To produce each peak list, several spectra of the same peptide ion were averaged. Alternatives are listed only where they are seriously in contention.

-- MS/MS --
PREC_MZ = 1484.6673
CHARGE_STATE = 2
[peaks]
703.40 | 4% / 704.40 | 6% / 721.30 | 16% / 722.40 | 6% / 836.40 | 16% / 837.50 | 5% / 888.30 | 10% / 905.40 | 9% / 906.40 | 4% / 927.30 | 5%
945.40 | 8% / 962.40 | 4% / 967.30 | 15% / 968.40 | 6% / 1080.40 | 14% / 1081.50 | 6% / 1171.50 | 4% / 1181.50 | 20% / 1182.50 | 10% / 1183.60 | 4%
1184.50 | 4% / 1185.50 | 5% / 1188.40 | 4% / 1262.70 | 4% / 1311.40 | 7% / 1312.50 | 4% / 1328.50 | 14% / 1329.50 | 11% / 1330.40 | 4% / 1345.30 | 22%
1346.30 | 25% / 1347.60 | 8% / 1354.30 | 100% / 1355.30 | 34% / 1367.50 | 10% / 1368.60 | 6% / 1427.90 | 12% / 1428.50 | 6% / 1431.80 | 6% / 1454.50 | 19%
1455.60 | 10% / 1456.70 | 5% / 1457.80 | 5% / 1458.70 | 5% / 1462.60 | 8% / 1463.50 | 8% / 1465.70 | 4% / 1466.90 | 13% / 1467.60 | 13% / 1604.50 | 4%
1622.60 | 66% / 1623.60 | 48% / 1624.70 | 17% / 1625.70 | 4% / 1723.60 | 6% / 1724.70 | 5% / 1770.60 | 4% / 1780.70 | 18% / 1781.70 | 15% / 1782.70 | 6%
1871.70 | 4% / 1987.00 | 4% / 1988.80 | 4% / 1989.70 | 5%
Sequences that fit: {"NFPSSC(+57.02)VLGPEGTPASWTLMDQTGEMR": "99%"}
Mods: carbamidomethylation on C6; Explained intensity: 73%; Residues whose order the peaks leave open: P3-L8, P10-E11, P14-A15, Q22-R27
Assigned peaks: y25^2 (1354.30); y14 (1622.60); y14+i (1623.60); b13 (1346.30); y25-H2O^2 (1345.30); y10 (1181.50); y12 (1454.50); y16 (1780.70); y6 (721.30); y7 (836.40); y16+i (1781.70); y8 (967.30); b13-H2O (1328.50); y9 (1080.40); y26^2 (1427.90); y12+i (1455.60); y11 (1367.50); y10+i (1182.50); b8-NH3 (888.30); b8 (905.40); b9-NH3 (945.40); y9+i (1081.50); y8+i (968.40); y11+i (1368.60); y15 (1723.60); y6+i (722.40); y7+i (837.50); y15+i (1724.70); b17-NH3 (1770.60); y18-H2O (1988.80); b9 (962.40); b8+i (906.40); b11 (1188.40); b11-NH3 (1171.50); y14-H2O (1604.50); b18-NH3 (1871.70)

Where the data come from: Biological source: Rattus norvegicus. Peptides were fragmented with CID. MS2 resolution: low (0.5 m/z tolerance).